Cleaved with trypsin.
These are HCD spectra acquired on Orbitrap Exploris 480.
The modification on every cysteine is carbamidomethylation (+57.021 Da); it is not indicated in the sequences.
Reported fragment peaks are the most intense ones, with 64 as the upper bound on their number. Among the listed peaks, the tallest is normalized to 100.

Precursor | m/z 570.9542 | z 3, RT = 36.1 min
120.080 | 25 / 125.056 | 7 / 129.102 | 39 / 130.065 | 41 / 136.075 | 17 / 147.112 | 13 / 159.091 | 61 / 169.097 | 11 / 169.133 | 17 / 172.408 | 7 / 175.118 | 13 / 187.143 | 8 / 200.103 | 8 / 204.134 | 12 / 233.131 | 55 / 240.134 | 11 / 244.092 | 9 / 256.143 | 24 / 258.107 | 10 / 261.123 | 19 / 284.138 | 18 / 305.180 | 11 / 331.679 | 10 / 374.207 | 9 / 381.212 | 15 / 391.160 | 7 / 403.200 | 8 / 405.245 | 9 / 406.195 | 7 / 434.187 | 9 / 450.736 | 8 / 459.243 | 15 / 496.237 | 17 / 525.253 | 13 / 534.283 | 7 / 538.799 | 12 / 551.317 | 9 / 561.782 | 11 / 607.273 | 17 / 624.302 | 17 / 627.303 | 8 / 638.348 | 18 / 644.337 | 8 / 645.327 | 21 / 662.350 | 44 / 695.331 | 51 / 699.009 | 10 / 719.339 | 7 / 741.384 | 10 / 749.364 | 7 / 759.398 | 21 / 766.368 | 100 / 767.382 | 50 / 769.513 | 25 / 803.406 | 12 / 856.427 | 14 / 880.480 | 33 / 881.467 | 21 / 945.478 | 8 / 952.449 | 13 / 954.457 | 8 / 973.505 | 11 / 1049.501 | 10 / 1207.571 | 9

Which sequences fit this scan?
KYIEQPWAAQDFSK [confident, 99%]

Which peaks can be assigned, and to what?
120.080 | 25 imm F / 125.056 | 7 none / 129.102 | 39 y1-H2O / 130.065 | 41 none / 136.075 | 17 imm Y / 147.112 | 13 y1 / 159.091 | 61 imm W / 169.097 | 11 none / 169.133 | 17 none / 172.408 | 7 none / 175.118 | 13 none / 187.143 | 8 none / 200.103 | 8 int AQ / 204.134 | 12 none / 233.131 | 55 none / 240.134 | 11 none / 244.092 | 9 int QD / 256.143 | 24 int PW-CO / 258.107 | 10 int EQ / 261.123 | 19 none / 284.138 | 18 int PW / 305.180 | 11 none / 331.679 | 10 b5(2+) / 374.207 | 9 none / 381.212 | 15 y3 / 391.160 | 7 int QDF / 403.200 | 8 none / 405.245 | 9 b3 / 406.195 | 7 int YIE / 434.187 | 9 none / 450.736 | 8 none / 459.243 | 15 none / 496.237 | 17 y4 / 525.253 | 13 y9(2+) / 534.283 | 7 b4 / 538.799 | 12 none / 551.317 | 9 none / 561.782 | 11 none / 607.273 | 17 y5-NH3 / 624.302 | 17 y5 / 627.303 | 8 none / 638.348 | 18 none / 644.337 | 8 b5-H2O / 645.327 | 21 b5-NH3 / 662.350 | 44 b5 / 695.331 | 51 y6 / 699.009 | 10 none / 719.339 | 7 none / 741.384 | 10 b6-H2O / 749.364 | 7 none / 759.398 | 21 b6 / 766.368 | 100 y7 / 767.382 | 50 none / 769.513 | 25 none / 803.406 | 12 none / 856.427 | 14 none / 880.480 | 33 none / 881.467 | 21 none / 945.478 | 8 b7 / 952.449 | 13 y8 / 954.457 | 8 none / 973.505 | 11 none / 1049.501 | 10 y9 / 1207.571 | 9 none

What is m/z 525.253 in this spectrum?
The ion observed at m/z 525.253 is y9(2+). It represents the last 9 residues (PWAAQDFSK), charge 2+.